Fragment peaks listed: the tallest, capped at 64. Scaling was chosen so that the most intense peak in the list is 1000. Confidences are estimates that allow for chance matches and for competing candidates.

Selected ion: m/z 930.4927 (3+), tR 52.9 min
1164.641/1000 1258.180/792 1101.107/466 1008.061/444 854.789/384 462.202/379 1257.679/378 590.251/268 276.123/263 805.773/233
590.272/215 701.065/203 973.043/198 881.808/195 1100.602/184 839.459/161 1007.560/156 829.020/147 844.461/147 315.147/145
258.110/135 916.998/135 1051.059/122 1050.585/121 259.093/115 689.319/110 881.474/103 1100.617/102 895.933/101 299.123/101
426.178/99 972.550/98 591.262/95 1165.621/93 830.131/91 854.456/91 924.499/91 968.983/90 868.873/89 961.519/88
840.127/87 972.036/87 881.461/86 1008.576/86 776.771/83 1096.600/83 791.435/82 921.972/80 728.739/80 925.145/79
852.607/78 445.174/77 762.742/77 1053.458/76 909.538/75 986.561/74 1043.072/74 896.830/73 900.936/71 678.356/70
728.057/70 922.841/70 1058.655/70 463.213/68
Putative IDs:
1) LDPTSVTLKPMEIRTFLASVQWQE (90%)
PTMs: none
Calculated monoisotopic mass: 2788.4470 Da
Mass error: +3.3 ppm
Bond coverage: 8 of 23
Source protein: Lysosomal alpha-mannosidase (Man2b1, O09159)
Position in protein: 986-1009
Organism: Mus musculus
Precursor neutral mass: 2788.456 Da
Stretches of unproven order: L1-D2, P3-R14, T15-L17, Q23-E24
Ion assignments: 258.110 (y2-H2O), 259.093 (y2-NH3), 276.123 (y2), 445.174 (y3-NH3), 462.202 (y3), 590.251 (y4), 689.319 (y5), 791.435 (b14²⁺), 854.456 (y22³⁺), 924.499 (precursor-H2O³⁺), 972.036 (b17²⁺), 1007.560 (b18²⁺), 1051.059 (b19²⁺), 1100.602 (b20²⁺), 1101.107 (b20²⁺ isotope), 1164.641 (b21²⁺), 1165.621 (b11-H2O), 1257.679 (b22²⁺), 1258.180 (b22²⁺ isotope)

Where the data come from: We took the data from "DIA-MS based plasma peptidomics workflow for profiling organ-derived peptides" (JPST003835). In terms of species, the sample is from Mus musculus. Sample conditions: material: liver; extract: endogenous peptide extract. Digestion protocol: none (no protease). For these measurements the instrument was timsTOF HT.